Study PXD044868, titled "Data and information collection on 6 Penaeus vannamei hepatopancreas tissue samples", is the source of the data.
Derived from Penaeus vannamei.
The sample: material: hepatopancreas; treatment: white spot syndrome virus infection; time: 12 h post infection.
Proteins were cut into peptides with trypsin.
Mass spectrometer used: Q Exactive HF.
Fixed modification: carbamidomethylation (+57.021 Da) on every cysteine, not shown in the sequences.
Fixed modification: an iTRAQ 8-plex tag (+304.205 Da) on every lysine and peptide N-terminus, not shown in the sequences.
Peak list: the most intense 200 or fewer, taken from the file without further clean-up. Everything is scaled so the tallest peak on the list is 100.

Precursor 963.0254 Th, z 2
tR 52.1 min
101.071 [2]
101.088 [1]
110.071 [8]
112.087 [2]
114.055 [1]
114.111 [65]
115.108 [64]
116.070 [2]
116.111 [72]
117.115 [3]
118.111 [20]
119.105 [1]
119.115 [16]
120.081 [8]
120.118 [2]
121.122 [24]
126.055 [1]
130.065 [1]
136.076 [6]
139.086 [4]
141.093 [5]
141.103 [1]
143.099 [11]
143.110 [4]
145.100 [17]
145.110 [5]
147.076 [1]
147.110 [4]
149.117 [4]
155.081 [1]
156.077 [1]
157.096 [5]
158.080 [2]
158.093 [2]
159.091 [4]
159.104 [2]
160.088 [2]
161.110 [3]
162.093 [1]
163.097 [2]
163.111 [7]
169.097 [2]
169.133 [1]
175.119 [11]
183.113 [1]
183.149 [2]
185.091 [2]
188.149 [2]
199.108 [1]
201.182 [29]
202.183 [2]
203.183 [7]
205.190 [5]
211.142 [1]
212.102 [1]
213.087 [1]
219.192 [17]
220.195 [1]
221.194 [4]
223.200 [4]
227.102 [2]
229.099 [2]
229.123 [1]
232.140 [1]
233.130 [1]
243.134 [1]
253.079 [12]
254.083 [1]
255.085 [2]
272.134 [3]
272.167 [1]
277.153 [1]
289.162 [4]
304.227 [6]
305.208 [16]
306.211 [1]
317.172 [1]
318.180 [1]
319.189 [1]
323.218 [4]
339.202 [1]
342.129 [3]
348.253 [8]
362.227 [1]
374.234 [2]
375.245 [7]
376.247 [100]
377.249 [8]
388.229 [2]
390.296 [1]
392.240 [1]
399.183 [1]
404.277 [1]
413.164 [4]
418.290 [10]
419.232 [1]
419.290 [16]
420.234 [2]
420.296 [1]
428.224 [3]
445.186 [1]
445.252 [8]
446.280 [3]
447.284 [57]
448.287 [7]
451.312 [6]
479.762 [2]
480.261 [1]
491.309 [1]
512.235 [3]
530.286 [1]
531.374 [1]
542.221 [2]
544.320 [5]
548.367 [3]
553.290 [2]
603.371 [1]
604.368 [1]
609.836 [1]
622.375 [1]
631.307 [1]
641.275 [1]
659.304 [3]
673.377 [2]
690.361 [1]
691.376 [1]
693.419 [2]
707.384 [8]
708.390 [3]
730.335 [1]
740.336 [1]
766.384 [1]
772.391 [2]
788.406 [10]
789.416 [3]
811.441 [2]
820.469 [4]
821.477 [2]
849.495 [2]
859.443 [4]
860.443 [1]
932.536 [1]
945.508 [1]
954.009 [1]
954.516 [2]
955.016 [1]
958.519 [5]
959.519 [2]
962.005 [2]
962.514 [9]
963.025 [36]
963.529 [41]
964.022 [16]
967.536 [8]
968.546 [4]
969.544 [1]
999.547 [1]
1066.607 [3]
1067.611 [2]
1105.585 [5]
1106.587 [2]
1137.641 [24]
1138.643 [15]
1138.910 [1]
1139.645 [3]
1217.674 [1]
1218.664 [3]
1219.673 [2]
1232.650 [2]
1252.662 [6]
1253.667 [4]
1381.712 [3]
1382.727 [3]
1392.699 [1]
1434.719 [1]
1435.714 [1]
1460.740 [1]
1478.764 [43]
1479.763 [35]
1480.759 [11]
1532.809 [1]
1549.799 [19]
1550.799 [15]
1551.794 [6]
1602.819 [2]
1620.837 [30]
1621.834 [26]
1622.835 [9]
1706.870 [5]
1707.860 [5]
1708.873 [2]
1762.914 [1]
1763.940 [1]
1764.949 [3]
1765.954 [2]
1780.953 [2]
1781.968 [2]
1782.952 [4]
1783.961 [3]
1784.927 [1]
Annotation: 175.119 is y1 +R, 232.140 is y2 +G, 289.162 is y3 +G, 388.229 is y4 +V, 445.252 is y5 +G, 544.320 is y6 +V, 707.384 is y7 +Y, 820.469 is y8 +I, 967.536 is y9 +F, 1066.607 is y10 +V, 1137.641 is y11 +A, 1252.662 is y12 +D, 1478.764 is y14 +PE, 1549.799 is y15 +A, 376.247 is b1 +A, 447.284 is b2 +A, 673.377 is b4 +PE, 788.406 is b5 +D, 859.443 is b6 +A, 958.519 is b7 +V, 1105.585 is b8 +F, 1218.664 is b9 +I, 158.093 is y1-NH3, 272.134 is y3-NH3, 428.224 is y5-NH3, 690.361 is y7-NH3, 1460.740 is y14-H2O, 348.253 is a1, 419.290 is a2, 954.009 is parent-H2O++, 954.516 is parent-NH3++, 963.025 is parent++, 141.103 is internal AP-CO, 157.096 is internal VG, 169.097 is internal AP, 199.108 is internal PE-CO, 227.102 is internal PE, 277.153 is internal IY, 318.180 is internal AVF, 342.129 is internal PED, 413.164 is internal APED, 419.232 is internal YVGV, 512.235 is internal PEDAV, 659.304 is internal PEDAVF, 112.087 is immonium R-NH3, 136.076 is immonium Y, 114.111 is reporter ion, 115.108 is reporter ion, 116.111 is reporter ion, 117.115 is reporter ion, 118.111 is reporter ion, 119.105 is reporter ion, 119.115 is reporter ion, 120.118 is reporter ion, 121.122 is reporter ion, 377.249 is b1 isotope, 420.296 is a2 isotope, 448.287 is b2 isotope, 708.390 is y7 isotope, 789.416 is b5 isotope, 821.477 is y8 isotope, 860.443 is b6 isotope, 955.016 is parent-NH3++ isotope, 959.519 is b7 isotope, 963.529 is parent++ isotope, 964.022 is parent++ 2nd isotope, 968.546 is y9 isotope, 969.544 is y9 2nd isotope, 1067.611 is y10 isotope, 1106.587 is b8 isotope, 1138.643 is y11 isotope, 1139.645 is y11 2nd isotope, 1219.673 is b9 isotope, 1253.667 is y12 isotope, 1479.763 is y14 isotope, 1480.759 is y14 2nd isotope, 1550.799 is y15 isotope, 1551.794 is y15 2nd isotope
Peptide candidates: {"AAPEDAVFIYVGVGGR": "very high, 99%"}
Elemental formula: C81[13C]7H137N22[15N]O25
Theoretical neutral mass: 1924.0361 Da
Precursor error: +0.1 ppm
Explained intensity: 68%
Backbone bonds with an ion: 14 of 15
Observed mass: 1924.036 Da